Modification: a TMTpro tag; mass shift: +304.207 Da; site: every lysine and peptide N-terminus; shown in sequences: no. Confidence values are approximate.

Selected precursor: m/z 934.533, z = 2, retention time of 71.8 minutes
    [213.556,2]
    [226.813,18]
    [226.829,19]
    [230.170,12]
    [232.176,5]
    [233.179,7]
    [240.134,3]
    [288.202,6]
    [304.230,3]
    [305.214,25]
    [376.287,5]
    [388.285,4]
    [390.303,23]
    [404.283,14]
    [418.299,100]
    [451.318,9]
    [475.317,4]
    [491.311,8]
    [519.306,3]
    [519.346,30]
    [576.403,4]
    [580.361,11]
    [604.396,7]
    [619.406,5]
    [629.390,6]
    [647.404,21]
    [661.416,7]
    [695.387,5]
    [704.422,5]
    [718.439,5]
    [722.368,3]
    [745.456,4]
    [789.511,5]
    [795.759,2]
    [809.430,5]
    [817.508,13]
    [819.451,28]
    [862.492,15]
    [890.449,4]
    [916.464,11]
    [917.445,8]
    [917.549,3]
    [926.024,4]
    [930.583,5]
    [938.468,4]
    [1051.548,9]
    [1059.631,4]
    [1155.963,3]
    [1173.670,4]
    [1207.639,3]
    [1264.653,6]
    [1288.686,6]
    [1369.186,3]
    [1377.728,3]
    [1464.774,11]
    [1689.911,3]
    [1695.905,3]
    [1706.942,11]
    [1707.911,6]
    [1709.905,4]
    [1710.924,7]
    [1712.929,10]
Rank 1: VSLGGVLENDEK
Posterior probability: 0.99
Mods: only the fixed ones
Chemical formula: C69[13C]14H140N16[15N]4O27
Protein's organism: Bdellovibrio bacteriovorus
Observed mass: 1867.051 Da
Residues the ladder does not order: none
Peak labels:
    [213.556,2] none
    [226.813,18] none
    [226.829,19] none
    [230.170,12] none
    [232.176,5] none
    [233.179,7] none
    [240.134,3] none
    [288.202,6] none
    [304.230,3] none
    [305.214,25] tag ion
    [376.287,5] a1+
    [388.285,4] none
    [390.303,23] none
    [404.283,14] b1+
    [418.299,100] none
    [451.318,9] y1+
    [475.317,4] none
    [491.311,8] b2+
    [519.306,3] none
    [519.346,30] none
    [576.403,4] a3+
    [580.361,11] y2+
    [604.396,7] b3+
    [619.406,5] none
    [629.390,6] none
    [647.404,21] none
    [661.416,7] b4+
    [695.387,5] y3+
    [704.422,5] none
    [718.439,5] b5+
    [722.368,3] none
    [745.456,4] none
    [789.511,5] a6+
    [795.759,2] none
    [809.430,5] y4+
    [817.508,13] b6+
    [819.451,28] none
    [862.492,15] none
    [890.449,4] none
    [916.464,11] none
    [917.445,8] none
    [917.549,3] none
    [926.024,4] prec-NH3++
    [930.583,5] b7+
    [938.468,4] y5+
    [1051.548,9] y6+
    [1059.631,4] b8+
    [1155.963,3] none
    [1173.670,4] b9+
    [1207.639,3] y8+
    [1264.653,6] y9+
    [1288.686,6] b10+
    [1369.186,3] none
    [1377.728,3] y10+
    [1464.774,11] y11+
    [1689.911,3] none
    [1695.905,3] none
    [1706.942,11] none
    [1707.911,6] none
    [1709.905,4] none
    [1710.924,7] none
    [1712.929,10] none

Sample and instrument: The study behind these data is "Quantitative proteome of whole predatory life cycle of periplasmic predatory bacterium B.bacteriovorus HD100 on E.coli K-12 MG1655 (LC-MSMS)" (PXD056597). Species: Bdellovibrio bacteriovorus HD100. The protease used was trypsin. The instrument in this experiment was Orbitrap Fusion Lumos.